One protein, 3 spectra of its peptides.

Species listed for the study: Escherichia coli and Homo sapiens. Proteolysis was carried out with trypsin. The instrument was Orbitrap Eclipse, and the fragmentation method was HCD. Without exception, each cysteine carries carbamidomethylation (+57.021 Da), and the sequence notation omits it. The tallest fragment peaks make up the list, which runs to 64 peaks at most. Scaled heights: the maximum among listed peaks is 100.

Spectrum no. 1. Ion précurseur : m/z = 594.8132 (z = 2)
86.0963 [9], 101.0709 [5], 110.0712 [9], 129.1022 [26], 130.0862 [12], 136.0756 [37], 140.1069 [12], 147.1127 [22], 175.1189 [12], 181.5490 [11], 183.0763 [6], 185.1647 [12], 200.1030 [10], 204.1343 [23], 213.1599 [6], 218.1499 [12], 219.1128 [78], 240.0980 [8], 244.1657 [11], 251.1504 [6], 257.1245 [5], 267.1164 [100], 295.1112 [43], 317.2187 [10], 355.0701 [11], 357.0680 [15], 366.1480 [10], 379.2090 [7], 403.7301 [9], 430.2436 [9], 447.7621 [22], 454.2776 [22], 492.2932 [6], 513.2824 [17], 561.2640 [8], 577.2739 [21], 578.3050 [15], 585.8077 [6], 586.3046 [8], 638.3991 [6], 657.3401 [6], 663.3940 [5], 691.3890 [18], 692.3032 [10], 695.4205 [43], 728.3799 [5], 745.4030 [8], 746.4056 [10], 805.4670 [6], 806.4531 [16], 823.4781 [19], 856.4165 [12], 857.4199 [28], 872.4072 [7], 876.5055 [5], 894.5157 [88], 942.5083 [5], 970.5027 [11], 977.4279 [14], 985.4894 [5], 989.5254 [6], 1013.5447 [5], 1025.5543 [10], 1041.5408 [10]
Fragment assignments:
ion	m/z
y1 +K	147.11
y2 +G	204.13
y3 +I	317.22
y4 +H	454.28
y5 +K[Propionyl]	638.40
y6 +G	695.42
y7 +Q	823.48
y8 +A	894.52
y8(2+)	447.76
y9 +M	1025.55
y9(2+)	513.28
b2 +YM	295.11
b3 +A	366.15
b7	872.41
b8 +I	985.49
y1-18	129.10
y1-17	130.09
y7-17	806.45
y7-17(2+)	403.73
a2	267.12
precursor-18(2+)	585.81
precursor-17(2+)	586.30
int. AQ	200.10
int. HI	251.15
int. AQG	257.12
int. GK[Propionyl]H	379.21
int. GK[Propionyl]HI	492.29
imm L/I	86.10
imm Q	101.07
imm H	110.07
imm Y	136.08
Proposed sequence: YMAQGK[Propionyl]HIGK
Confidence: fairly high, 90%

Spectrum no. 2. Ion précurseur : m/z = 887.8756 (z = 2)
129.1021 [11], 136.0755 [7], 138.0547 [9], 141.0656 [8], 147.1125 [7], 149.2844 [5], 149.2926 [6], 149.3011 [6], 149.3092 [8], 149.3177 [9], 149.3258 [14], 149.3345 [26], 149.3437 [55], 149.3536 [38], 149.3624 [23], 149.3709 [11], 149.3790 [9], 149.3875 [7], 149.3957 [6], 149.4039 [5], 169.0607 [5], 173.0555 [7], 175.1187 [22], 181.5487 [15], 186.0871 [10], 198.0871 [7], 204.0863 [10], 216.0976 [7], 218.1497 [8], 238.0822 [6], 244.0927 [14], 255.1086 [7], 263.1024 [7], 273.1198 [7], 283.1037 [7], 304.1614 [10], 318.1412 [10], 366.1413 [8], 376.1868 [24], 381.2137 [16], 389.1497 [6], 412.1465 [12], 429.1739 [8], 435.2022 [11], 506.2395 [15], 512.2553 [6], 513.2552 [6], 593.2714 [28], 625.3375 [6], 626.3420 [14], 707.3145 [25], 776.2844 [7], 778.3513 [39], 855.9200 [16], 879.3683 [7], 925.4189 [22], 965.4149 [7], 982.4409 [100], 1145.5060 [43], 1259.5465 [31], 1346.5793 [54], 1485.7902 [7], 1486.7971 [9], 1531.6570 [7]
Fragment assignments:
ion	m/z
y1 +R	175.12
y2 +E	304.16
y3 +M	435.20
y4 +A	506.24
y5 +S	593.27
y6 +N	707.31
y7 +A	778.35
y8 +F	925.42
y9 +G	982.44
y10 +Y	1145.51
y11 +N	1259.55
y12 +S	1346.58
y14 +GQ	1531.66
b2 +GN[Deamidated]	173.06
b3 +A	244.09
b5 +GQ	429.17
y9-17	965.41
b4-18	283.10
b5-17	412.15
b8-17	776.28
a3	216.10
precursor-17(2+)	879.37
int. GQ	186.09
int. GQS-18	255.11
int. GQS	273.12
imm Y	136.08
Proposed sequence: GN[Deamidated]AGQSNYGFANSAMER
Confidence: high, 98%

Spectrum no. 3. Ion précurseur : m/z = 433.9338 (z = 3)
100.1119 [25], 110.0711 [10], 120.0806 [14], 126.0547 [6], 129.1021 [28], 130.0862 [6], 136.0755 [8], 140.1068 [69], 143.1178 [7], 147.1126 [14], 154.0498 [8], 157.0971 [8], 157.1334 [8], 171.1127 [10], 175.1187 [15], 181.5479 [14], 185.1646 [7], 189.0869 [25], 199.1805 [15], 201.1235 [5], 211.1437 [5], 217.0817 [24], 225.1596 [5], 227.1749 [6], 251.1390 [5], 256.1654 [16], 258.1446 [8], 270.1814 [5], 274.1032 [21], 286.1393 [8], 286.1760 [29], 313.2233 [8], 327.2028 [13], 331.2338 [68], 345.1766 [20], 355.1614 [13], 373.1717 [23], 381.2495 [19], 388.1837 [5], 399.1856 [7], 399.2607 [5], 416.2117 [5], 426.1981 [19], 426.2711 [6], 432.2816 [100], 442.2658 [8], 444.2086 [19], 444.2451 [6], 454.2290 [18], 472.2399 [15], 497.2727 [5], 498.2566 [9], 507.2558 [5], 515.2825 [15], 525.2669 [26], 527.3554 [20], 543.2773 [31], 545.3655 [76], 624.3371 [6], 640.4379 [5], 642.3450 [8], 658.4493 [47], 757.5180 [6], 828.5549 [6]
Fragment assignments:
ion	m/z
y1 +K	147.11
y2 +K[Propionyl]	331.23
y3 +T	432.28
y4 +L	545.37
y5 +L	658.45
y6 +V	757.52
y7 +A	828.55
b2 +SE	217.08
b3 +G	274.10
b4 +V	373.17
b5 +V	472.24
b6 +A	543.28
b7 +V	642.35
y1-18	129.10
y1-17	130.09
y2-18	313.22
y4-18	527.36
y5-18	640.44
b4-18	355.16
b5-18	454.23
b6-18	525.27
b7-18	624.34
a2	189.09
a4	345.18
a5	444.25
a6	515.28
int. VA-28	143.12
int. GV	157.10
int. VA	171.11
int. LL-28	199.18
int. LL	227.17
int. GVV	256.17
int. VVA	270.18
int. EGV	286.14
int. TK[Propionyl]	286.18
int. GVVA	327.20
int. LTK[Propionyl]-18	381.25
int. LTK[Propionyl]	399.26
Proposed sequence: SEGVVAVLLTK[Propionyl]K
Confidence: fairly high, 90%

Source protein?
Fatty acid synthase (FASN, P49327, Homo sapiens).